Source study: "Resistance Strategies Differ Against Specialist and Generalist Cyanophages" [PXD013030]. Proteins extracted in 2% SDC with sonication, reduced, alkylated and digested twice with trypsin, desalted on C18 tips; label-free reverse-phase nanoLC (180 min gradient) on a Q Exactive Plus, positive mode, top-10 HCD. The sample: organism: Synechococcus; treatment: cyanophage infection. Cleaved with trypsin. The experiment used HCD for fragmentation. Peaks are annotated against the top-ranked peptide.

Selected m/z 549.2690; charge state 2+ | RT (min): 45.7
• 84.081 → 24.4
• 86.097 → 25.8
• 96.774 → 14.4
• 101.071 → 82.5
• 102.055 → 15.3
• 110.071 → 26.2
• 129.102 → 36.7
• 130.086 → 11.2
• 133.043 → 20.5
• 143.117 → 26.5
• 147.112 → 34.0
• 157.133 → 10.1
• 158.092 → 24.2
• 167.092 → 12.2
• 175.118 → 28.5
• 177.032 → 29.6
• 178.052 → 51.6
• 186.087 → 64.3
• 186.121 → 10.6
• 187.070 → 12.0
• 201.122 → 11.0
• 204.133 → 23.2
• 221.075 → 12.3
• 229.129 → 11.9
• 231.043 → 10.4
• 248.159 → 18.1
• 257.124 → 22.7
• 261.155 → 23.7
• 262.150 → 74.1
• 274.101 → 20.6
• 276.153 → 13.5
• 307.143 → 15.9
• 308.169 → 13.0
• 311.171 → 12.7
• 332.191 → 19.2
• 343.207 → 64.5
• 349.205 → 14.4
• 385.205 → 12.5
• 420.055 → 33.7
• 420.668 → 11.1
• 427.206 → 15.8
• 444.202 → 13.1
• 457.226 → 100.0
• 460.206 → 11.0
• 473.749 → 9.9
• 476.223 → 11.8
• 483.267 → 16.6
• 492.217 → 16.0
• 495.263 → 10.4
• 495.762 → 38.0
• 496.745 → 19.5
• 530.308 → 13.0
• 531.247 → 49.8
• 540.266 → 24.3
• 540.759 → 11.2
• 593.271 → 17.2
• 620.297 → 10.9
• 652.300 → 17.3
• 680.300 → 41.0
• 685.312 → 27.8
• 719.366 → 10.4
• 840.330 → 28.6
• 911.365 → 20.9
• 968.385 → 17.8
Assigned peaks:
ion	m/z
y1 +R	175.118
y2 +S	262.150
y5 +DKD	620.297
y6 +V	719.366
y7++ +H(cam)	457.226
b5	593.271
y1-NH3	158.092
y8-H2O++	496.745
prec-H2O++	540.266
prec-NH3++	540.759
Imm-K-NH3	84.081
Imm-H	110.071
Proposed peptide: SPH(cam)VDKDSR
Posterior probability: 0.90
Modifications: carbamidomethylation on H3
Elemental formula: C44H72N16O17
Precursor error: -2.4 ppm
Matched intensity: 24%
Bonds covered: 6 of 8
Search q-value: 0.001
Measured neutral mass: 1096.523 Da
Residues whose order the peaks leave open: S1-P2, K6-D7